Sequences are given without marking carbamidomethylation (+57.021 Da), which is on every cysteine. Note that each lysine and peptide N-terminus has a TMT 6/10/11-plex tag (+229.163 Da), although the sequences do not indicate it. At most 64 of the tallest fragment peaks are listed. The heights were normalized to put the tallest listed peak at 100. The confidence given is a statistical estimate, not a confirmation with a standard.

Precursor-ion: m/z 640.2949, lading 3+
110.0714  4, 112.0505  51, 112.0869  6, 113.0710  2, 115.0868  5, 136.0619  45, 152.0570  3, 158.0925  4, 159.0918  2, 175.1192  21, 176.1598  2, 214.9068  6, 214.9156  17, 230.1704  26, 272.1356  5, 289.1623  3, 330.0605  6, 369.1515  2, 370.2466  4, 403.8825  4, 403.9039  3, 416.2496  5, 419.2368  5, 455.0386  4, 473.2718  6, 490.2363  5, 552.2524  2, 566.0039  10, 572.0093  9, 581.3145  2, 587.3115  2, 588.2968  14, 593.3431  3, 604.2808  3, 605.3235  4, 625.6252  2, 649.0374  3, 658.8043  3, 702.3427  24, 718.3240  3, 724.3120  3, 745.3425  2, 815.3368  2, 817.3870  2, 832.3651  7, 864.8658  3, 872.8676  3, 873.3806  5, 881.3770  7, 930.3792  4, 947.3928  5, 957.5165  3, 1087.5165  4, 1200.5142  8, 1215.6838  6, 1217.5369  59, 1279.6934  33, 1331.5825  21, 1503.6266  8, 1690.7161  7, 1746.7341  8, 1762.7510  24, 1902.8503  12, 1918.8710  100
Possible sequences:
1. WGN(+0.98)NNRDNNNSNNR 0.55
2. WGNN(+0.98)NRDNNNSNNR 0.40
The doubt is over which residue is modified.
Protein's organism: Homo sapiens
Precursor neutral mass: 1917.863 Da
Annotation (first sequence):
110.0714  4 (unassigned), 112.0505  51 (unassigned), 112.0869  6 (immonium R-NH3), 113.0710  2 (unassigned), 115.0868  5 (unassigned), 136.0619  45 (unassigned), 152.0570  3 (unassigned), 158.0925  4 (y1-NH3), 159.0918  2 (immonium W), 175.1192  21 (y1), 176.1598  2 (unassigned), 214.9068  6 (unassigned), 214.9156  17 (unassigned), 230.1704  26 (cleaved tag), 272.1356  5 (y2-NH3), 289.1623  3 (y2), 330.0605  6 (unassigned), 369.1515  2 (unassigned), 370.2466  4 (unassigned), 403.8825  4 (unassigned), 403.9039  3 (unassigned), 416.2496  5 (b1), 419.2368  5 (unassigned), 455.0386  4 (unassigned), 473.2718  6 (b2), 490.2363  5 (y4), 552.2524  2 (y9++), 566.0039  10 (unassigned), 572.0093  9 (unassigned), 581.3145  2 (unassigned), 587.3115  2 (unassigned), 588.2968  14 (b3), 593.3431  3 (unassigned), 604.2808  3 (y5), 605.3235  4 (unassigned), 625.6252  2 (unassigned), 649.0374  3 (unassigned), 658.8043  3 (unassigned), 702.3427  24 (b4), 718.3240  3 (y6), 724.3120  3 (unassigned), 745.3425  2 (unassigned), 815.3368  2 (y7-NH3), 817.3870  2 (unassigned), 832.3651  7 (y7), 864.8658  3 (unassigned), 872.8676  3 (unassigned), 873.3806  5 (unassigned), 881.3770  7 (unassigned), 930.3792  4 (unassigned), 947.3928  5 (y8), 957.5165  3 (unassigned), 1087.5165  4 (b7), 1200.5142  8 (y10-NH3), 1215.6838  6 (unassigned), 1217.5369  59 (y10), 1279.6934  33 (unassigned), 1331.5825  21 (y11), 1503.6266  8 (y13), 1690.7161  7 (unassigned), 1746.7341  8 (unassigned), 1762.7510  24 (unassigned), 1902.8503  12 (unassigned), 1918.8710  100 (precursor)

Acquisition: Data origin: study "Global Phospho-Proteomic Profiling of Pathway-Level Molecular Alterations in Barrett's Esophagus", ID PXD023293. The sample originates from Homo sapiens. The sample: material: esophageal biopsy; multiplexed: Barrett's esophagus, paired adjacent normal and non-Barrett's control biopsies. The proteins underwent trypsin digestion. What were the spectra measured on? Q Exactive HF-X. Fragment m/z values are singly charged equivalents where a charge could be assigned, and as recorded otherwise.